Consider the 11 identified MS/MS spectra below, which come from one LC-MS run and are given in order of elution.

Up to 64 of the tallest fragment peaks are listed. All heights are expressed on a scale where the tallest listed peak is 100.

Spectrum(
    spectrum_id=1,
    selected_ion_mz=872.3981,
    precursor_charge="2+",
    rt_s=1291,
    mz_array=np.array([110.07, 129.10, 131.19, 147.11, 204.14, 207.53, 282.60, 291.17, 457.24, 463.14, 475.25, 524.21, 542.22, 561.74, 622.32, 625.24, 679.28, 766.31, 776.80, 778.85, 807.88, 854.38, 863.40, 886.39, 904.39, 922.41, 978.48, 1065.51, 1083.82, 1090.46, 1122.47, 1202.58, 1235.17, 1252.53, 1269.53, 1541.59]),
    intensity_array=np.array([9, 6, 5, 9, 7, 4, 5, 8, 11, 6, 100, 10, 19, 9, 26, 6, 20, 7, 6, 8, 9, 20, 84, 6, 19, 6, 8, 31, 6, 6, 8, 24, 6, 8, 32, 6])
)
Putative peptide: ETSSHHSGVAEFPSSGK
Confidence in the match: 99%
Calculated monoisotopic mass: 1742.7860 Da
Backbone bonds with an ion: 10 of 16
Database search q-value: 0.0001
Fragment annotation:
* 475.25 = y5
* 863.40 = prec-18^2
* 1269.53 = b12
* 1065.51 = y11
* 622.32 = y6
* 1202.58 = y12
* 679.28 = b6
* 542.22 = b5
* 904.39 = b9-18
* 457.24 = y5-18
* 524.21 = b5-18
* 110.07 = immonium H
* 147.11 = y1
* 807.88 = y16^2
* 561.74 = b11^2
* 1122.47 = b11
* 291.17 = y3
* 978.48 = y10
* 766.31 = b7
* 204.14 = y2
* 922.41 = b9
* 129.10 = y1-18

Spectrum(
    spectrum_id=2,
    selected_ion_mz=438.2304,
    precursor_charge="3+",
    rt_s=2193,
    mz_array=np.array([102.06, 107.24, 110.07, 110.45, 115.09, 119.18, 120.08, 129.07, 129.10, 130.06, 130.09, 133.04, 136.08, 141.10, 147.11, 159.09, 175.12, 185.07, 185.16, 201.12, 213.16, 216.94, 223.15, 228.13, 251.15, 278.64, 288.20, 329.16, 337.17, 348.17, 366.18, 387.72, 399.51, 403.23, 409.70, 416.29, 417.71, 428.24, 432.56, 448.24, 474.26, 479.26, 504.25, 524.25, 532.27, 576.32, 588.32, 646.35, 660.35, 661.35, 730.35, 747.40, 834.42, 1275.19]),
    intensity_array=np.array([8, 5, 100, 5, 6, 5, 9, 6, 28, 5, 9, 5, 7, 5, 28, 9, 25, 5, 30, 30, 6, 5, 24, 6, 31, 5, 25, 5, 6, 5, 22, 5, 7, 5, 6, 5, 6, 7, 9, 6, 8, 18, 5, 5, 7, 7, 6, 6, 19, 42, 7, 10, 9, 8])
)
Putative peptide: HLDLSGNC[+57.0215]LRK
Confidence in the match: 99%
Calculated monoisotopic mass: 1311.6718 Da
Backbone bonds with an ion: 8 of 10
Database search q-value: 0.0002
Fragment annotation:
* 110.07 = immonium H
* 251.15 = b2
* 201.12 = internal LS
* 147.11 = y1
* 129.10 = y1-18
* 223.15 = a2
* 366.18 = b3
* 479.26 = b4
* 747.40 = y6
* 432.56 = prec-17^3
* 130.09 = y1-17
* 834.42 = y7
* 474.26 = y8^2
* 576.32 = y4
* 337.17 = y5-17^2
* 417.71 = y7^2
* 588.32 = y10^2
* 348.17 = b3-18
* 133.04 = immonium C(cam)
* 416.29 = y3

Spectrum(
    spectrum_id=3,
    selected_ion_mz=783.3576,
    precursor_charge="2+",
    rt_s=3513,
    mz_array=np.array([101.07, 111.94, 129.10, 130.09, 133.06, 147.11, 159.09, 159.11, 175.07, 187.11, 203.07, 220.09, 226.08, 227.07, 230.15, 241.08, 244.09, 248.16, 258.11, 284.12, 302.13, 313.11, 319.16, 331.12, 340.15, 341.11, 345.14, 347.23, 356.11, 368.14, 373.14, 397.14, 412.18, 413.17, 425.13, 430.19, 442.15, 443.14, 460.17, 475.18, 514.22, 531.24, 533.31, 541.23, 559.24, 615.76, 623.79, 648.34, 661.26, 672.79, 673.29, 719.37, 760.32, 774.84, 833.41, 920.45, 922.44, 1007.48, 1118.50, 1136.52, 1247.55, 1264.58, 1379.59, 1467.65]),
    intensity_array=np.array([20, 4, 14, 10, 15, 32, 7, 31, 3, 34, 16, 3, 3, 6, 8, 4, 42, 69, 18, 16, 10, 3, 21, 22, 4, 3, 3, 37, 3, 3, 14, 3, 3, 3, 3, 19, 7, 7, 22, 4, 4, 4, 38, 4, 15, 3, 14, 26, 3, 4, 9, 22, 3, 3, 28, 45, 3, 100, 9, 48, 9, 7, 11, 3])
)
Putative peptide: VSDQESSNADWVTK
Confidence in the match: 99%
Calculated monoisotopic mass: 1564.7005 Da
Backbone bonds with an ion: 12 of 13
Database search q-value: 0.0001
Fragment annotation:
* 1007.48 = y9
* 248.16 = y2
* 1136.52 = y10
* 920.45 = y8
* 244.09 = internal DQ
* 533.31 = y4
* 347.23 = y3
* 187.11 = b2
* 147.11 = y1
* 159.11 = a2
* 833.41 = y7
* 648.34 = y5
* 460.17 = internal SDQE
* 719.37 = y6
* 331.12 = internal SDQ
* 101.07 = immonium Q
* 430.19 = b4
* 258.11 = internal QE
* 203.07 = internal SD
* 284.12 = b3-18
* 559.24 = b5
* 373.14 = internal DQE
* 129.10 = y1-18
* 623.79 = y11-18^2
* 130.09 = y1-17
* 302.13 = b3
* 1247.55 = y11-17
* 1118.50 = y10-18
* 230.15 = y2-18
* 1264.58 = y11
* 159.09 = immonium W
* 541.23 = b5-18
* 531.24 = a5
* 175.07 = internal SS
* 413.17 = b4-17
* 412.18 = b4-18
* 774.84 = prec-17^2
* 345.14 = internal QES
* 313.11 = internal SDQ-18

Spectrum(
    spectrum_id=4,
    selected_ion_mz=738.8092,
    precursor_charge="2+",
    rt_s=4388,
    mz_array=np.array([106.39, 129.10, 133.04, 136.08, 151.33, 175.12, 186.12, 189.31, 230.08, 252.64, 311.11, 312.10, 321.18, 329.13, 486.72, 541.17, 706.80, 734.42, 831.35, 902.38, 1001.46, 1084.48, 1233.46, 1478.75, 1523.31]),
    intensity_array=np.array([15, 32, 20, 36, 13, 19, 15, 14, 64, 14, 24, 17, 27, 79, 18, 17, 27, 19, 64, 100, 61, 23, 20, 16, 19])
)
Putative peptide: C[+57.0215]PAM[+15.9949]VAYC[+57.0215]MTTR
Confidence in the match: 90%
Calculated monoisotopic mass: 1475.6029 Da
Backbone bonds with an ion: 5 of 11
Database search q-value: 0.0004
Fragment annotation:
* 902.38 = y7
* 329.13 = b3
* 831.35 = y6
* 1001.46 = y8
* 136.08 = immonium Y
* 1084.48 = y9-64
* 133.04 = a1
* 175.12 = y1

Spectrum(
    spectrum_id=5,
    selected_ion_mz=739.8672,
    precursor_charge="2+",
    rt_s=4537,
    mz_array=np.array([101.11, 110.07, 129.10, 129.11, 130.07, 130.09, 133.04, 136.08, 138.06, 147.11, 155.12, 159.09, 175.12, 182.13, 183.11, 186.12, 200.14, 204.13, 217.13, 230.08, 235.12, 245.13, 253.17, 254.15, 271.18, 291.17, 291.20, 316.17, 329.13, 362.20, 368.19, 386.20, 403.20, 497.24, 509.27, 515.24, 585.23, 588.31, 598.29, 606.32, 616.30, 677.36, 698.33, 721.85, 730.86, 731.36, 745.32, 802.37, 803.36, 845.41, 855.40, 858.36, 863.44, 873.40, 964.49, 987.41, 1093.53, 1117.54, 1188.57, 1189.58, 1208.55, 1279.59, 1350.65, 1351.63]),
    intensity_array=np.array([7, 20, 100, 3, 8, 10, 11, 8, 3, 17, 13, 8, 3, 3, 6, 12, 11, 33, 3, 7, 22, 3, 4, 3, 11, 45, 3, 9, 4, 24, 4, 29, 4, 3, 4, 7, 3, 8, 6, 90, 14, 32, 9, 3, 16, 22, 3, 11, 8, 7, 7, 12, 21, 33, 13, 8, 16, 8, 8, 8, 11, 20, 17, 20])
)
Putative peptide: KAADETWAPFASGK
Confidence in the match: 99%
Calculated monoisotopic mass: 1477.7201 Da
Backbone bonds with an ion: 13 of 13
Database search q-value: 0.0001
Fragment annotation:
* 129.10 = y1-18
* 606.32 = y6
* 291.17 = y3
* 204.13 = y2
* 873.40 = b8
* 677.36 = y7
* 386.20 = b4
* 362.20 = y4
* 731.36 = prec-17^2
* 863.44 = y8
* 1279.59 = y12
* 147.11 = y1
* 1350.65 = y13
* 1093.53 = y10
* 730.86 = prec-18^2
* 616.30 = b6
* 964.49 = y9
* 186.12 = y2-18
* 271.18 = b3
* 200.14 = b2
* 802.37 = b7
* 1208.55 = y11
* 130.09 = y1-17
* 316.17 = internal APF
* 1189.58 = b11 M+1
* 588.31 = y6-18
* 1117.54 = b10
* 1188.57 = b11
* 159.09 = immonium W
* 515.24 = b5
* 101.11 = a1
* 855.40 = b8-18
* 845.41 = a8
* 183.11 = b2-17
* 598.29 = b6-18
* 403.20 = internal PFAS
* 509.27 = y5
* 368.19 = b4-18
* 253.17 = b3-18
* 254.15 = b3-17
* 182.13 = b2-18
* 217.13 = internal PF-28
* 245.13 = internal PF
* 497.24 = b5-18

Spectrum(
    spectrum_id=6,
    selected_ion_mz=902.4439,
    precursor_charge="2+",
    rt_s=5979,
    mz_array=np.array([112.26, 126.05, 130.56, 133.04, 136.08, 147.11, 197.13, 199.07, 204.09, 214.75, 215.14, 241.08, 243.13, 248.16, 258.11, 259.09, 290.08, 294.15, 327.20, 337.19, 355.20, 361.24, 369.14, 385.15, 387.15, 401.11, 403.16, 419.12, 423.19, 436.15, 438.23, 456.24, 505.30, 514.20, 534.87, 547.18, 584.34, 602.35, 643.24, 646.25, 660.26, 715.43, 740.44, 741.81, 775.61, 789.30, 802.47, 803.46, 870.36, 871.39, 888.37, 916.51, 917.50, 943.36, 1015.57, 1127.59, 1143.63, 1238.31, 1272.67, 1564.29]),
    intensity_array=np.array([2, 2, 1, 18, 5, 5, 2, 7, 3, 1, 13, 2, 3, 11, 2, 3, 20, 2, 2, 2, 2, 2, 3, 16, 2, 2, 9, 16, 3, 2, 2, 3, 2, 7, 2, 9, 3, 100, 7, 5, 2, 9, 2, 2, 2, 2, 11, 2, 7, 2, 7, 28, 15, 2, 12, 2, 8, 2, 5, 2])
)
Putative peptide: EIC[+57.0215]EEQVNSLPGSITK
Confidence in the match: 99%
Calculated monoisotopic mass: 1802.8720 Da
Backbone bonds with an ion: 13 of 15
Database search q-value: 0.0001
Fragment annotation:
* 602.35 = y6
* 916.51 = y9
* 290.08 = internal C[+57.0215]E
* 133.04 = immonium C(cam)
* 419.12 = internal C[+57.0215]EE
* 385.15 = b3-18
* 215.14 = a2
* 1015.57 = y10
* 248.16 = y2
* 802.47 = y8
* 715.43 = y7
* 547.18 = internal C[+57.0215]EEQ
* 403.16 = b3
* 1143.63 = y11
* 643.24 = b5-18
* 514.20 = b4-18
* 870.36 = b7-18
* 888.37 = b7
* 1272.67 = y12
* 147.11 = y1
* 456.24 = internal PGSIT
* 243.13 = b2
* 369.14 = internal EEQ-18
* 584.34 = y6-18
* 259.09 = internal EE
* 505.30 = y5
* 789.30 = b6
* 361.24 = y3
* 355.20 = internal SLPG
* 258.11 = internal EQ
* 241.08 = internal EE-18
* 401.11 = internal C[+57.0215]EE-18
* 387.15 = internal EEQ

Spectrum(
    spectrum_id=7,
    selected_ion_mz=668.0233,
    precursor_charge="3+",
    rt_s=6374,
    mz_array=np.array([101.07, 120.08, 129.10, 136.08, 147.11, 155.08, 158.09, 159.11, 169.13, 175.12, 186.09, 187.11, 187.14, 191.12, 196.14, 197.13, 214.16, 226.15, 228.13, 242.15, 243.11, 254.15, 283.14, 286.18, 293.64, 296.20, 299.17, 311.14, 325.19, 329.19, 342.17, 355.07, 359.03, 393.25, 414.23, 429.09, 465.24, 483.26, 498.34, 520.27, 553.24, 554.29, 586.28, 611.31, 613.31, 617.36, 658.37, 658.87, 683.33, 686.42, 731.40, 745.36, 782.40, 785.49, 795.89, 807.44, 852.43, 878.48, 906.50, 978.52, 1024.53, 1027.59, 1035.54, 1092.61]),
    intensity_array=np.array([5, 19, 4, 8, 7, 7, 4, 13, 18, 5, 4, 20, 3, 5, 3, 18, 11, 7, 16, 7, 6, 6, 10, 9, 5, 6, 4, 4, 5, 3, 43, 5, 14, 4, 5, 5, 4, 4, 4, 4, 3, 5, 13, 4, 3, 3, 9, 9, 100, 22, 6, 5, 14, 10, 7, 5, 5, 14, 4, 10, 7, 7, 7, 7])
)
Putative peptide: SVVQPSVGAAAGPVVPPC[+57.0215]PGR
Confidence in the match: 99%
Calculated monoisotopic mass: 2001.0466 Da
Backbone bonds with an ion: 10 of 20
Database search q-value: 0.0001
Fragment annotation:
* 683.33 = y6
* 342.17 = y6^2
* 187.11 = b2
* 169.13 = internal PV-28
* 197.13 = internal PV
* 228.13 = internal VQ
* 782.40 = y7
* 878.48 = b10-18
* 586.28 = y5
* 159.11 = a2
* 978.52 = y9
* 286.18 = b3
* 1035.54 = y10
* 1024.53 = b12
* 155.08 = internal GP
* 296.20 = internal PVV
* 254.15 = internal GPV
* 101.07 = immonium Q
* 807.44 = b9-18
* 325.19 = internal VQP
* 414.23 = b4
* 175.12 = y1
* 293.64 = y5^2
* 158.09 = y1-17
* 299.17 = internal VGAA
* 483.26 = internal PSVGAA
* 393.25 = internal PVVP
* 329.19 = y3

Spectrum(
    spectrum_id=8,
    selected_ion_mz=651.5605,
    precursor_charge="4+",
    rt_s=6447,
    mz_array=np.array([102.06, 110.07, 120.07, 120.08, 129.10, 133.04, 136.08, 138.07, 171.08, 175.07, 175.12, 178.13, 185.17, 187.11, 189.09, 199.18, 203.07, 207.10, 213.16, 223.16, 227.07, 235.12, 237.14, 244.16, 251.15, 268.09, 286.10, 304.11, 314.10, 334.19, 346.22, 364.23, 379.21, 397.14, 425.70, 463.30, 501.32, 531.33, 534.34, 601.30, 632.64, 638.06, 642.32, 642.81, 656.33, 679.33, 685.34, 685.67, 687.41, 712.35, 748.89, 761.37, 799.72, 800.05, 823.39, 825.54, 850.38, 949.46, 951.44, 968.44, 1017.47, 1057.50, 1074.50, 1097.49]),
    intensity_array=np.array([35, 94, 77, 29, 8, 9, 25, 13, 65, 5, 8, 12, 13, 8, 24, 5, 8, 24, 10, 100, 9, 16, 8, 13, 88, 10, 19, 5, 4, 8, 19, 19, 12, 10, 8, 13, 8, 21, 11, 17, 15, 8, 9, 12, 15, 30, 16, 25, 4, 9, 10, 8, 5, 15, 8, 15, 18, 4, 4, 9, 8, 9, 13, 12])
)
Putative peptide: HIIVAC[+57.0215]EGSPHVPVHFDASVEDST
Confidence in the match: 99%
Calculated monoisotopic mass: 2602.2122 Da
Backbone bonds with an ion: 12 of 23
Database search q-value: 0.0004
Protein: Ribonuclease pancreatic (RNASE1, Q8SPN5)
Fragment annotation:
* 223.16 = a2
* 110.07 = immonium H
* 251.15 = b2
* 120.07 = y1
* 102.06 = y1-18
* 120.08 = immonium F
* 685.67 = b19^3 M+1
* 189.09 = y2-18
* 207.10 = y2
* 346.22 = b3-18
* 364.23 = b3
* 601.30 = b11^2
* 235.12 = internal PH
* 685.34 = b19^3
* 656.33 = b18^3
* 632.64 = b17^3
* 463.30 = b4
* 185.17 = internal IV-28
* 534.34 = b5
* 748.89 = b14^2
* 213.16 = internal IV
* 133.04 = immonium C(cam)
* 334.19 = internal PHV
* 237.14 = internal HV
* 187.11 = internal SV
* 761.37 = b21^3
* 203.07 = internal DS
* 175.07 = internal DS-28
* 304.11 = y3-18
* 799.72 = b22^3
* 949.46 = b9-18

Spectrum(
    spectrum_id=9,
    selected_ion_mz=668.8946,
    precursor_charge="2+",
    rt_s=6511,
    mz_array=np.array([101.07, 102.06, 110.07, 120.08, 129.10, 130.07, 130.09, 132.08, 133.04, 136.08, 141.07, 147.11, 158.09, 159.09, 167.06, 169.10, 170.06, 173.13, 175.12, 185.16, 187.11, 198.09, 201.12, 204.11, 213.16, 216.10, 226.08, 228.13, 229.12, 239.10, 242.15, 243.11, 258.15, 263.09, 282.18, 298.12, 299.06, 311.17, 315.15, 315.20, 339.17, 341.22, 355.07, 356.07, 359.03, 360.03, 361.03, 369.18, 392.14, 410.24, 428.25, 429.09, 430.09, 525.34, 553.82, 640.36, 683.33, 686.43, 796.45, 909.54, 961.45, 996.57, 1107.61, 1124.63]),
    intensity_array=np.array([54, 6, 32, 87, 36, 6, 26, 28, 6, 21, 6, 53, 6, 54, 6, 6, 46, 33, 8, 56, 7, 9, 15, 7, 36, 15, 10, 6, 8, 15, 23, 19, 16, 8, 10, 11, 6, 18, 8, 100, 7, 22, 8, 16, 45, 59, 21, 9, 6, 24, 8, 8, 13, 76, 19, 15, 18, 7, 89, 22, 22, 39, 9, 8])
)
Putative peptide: VLQSIGVDPLPAK
Confidence in the match: 99%
Calculated monoisotopic mass: 1335.7762 Da
Backbone bonds with an ion: 8 of 12
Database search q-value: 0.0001
Fragment annotation:
* 315.20 = y3
* 796.45 = y8
* 525.34 = y5
* 185.16 = a2
* 101.07 = immonium Q
* 147.11 = y1
* 996.57 = y10
* 213.16 = b2
* 129.10 = y1-18
* 130.09 = y1-17
* 410.24 = b4-18
* 242.15 = internal LQ
* 341.22 = b3
* 909.54 = y9
* 553.82 = y11-18^2
* 258.15 = internal SIG
* 640.36 = y6
* 201.12 = y2-17
* 216.10 = internal QS
* 282.18 = internal LPA
* 369.18 = internal GVDP
* 1107.61 = y11-17
* 198.09 = internal QS-18
* 1124.63 = y11
* 428.25 = b4
* 169.10 = internal PA

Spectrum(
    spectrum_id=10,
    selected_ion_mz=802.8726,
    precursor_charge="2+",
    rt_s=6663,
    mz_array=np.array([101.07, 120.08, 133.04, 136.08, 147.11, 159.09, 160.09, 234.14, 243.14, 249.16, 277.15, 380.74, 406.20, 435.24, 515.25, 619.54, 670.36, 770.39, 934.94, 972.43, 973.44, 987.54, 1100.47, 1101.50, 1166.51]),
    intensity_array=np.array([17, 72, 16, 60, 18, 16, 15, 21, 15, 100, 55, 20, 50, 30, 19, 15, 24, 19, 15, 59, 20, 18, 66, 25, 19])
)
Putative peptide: YLEVQYDC[+57.0215]VPYR
Confidence in the match: 90%
Calculated monoisotopic mass: 1603.7341 Da
Backbone bonds with an ion: 4 of 11
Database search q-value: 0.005
Protein: Adhesion G protein-coupled receptor L1 (EGK_10212, G7NLZ5)
Fragment annotation:
* 249.16 = a2
* 136.08 = immonium Y
* 972.43 = y7
* 277.15 = b2
* 406.20 = b3
* 435.24 = y3
* 101.07 = immonium Q
* 133.04 = immonium C(cam)

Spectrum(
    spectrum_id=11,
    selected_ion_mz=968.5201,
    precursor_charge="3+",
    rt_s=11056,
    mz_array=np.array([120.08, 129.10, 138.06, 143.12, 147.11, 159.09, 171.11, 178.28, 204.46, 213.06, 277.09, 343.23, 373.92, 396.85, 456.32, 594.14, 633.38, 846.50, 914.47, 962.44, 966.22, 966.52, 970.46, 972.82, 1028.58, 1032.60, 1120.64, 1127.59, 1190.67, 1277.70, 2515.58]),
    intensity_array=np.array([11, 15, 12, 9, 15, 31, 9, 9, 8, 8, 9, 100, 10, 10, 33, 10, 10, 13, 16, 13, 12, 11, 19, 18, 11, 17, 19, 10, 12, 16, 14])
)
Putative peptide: AVDQSVLLM[+15.9949]KPDAELSASSVYNLLPVK
Confidence in the match: 90%
Calculated monoisotopic mass: 2902.5362 Da
Backbone bonds with an ion: 8 of 26
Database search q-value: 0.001
Fragment annotation:
* 343.23 = y3
* 456.32 = y4
* 1032.60 = y9
* 1277.70 = y12
* 147.11 = y1
* 129.10 = y1-18
* 846.50 = y7
* 1190.67 = y11
* 143.12 = a2
* 171.11 = b2

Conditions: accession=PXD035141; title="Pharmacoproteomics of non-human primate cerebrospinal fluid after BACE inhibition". The specimen is from Macaca mulatta. Enzyme: trypsin. Setup: Q Exactive, HCD.